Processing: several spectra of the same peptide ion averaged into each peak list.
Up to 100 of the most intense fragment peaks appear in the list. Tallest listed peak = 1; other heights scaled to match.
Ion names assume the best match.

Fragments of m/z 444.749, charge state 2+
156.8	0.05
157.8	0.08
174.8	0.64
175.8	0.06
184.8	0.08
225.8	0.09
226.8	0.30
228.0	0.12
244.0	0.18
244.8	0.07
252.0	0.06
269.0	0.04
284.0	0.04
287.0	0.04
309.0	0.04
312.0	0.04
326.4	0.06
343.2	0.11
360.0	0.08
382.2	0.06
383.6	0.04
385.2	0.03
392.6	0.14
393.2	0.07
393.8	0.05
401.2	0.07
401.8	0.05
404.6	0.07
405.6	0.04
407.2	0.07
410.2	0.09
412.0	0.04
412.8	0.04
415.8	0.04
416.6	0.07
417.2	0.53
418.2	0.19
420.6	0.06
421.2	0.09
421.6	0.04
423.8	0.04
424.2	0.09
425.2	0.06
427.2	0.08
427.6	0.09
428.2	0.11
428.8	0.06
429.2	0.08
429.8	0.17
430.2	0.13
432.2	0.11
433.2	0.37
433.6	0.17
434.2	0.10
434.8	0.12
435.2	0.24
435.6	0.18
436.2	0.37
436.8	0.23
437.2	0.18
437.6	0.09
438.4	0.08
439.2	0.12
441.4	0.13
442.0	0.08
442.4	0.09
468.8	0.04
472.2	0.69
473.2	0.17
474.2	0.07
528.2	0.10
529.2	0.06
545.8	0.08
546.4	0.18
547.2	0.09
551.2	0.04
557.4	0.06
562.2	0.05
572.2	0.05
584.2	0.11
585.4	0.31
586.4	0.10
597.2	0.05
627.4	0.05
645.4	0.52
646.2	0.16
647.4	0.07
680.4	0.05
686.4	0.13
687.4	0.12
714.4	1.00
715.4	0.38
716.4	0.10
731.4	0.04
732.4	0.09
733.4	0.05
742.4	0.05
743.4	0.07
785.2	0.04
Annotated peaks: 417.2 is y3 +LER, 546.4 is y4 +E, 645.4 is y5 +V, 732.4 is y6 +S, 244.0 is b2 +RS, 343.2 is b3 +V, 472.2 is b4 +E, 585.4 is b5 +L, 714.4 is b6 +E, 627.4 is y5-H2O, 436.2 is prec-H2O²⁺, 418.2 is y3 M+1, 473.2 is b4 M+1, 586.4 is b5 M+1, 715.4 is b6 M+1, 733.4 is y6 M+1
Putative IDs:
#1 RSVELER: 98%
Mods: none; Molecular formula: C36H65N13O13; Monoisotopic mass: 887.4825 Da; Bonds covered: 6 of 6; From protein: RAB7A-interacting MON1-CCZ1 complex subunit 1 (rimoc1, A8Y5U1); Position in protein: 7-13; Order not shown by the fragments: none

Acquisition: Sample from Danio rerio. Note that fragmentation was by CID. Low-resolution MS/MS; allow 0.5 m/z on fragment masses.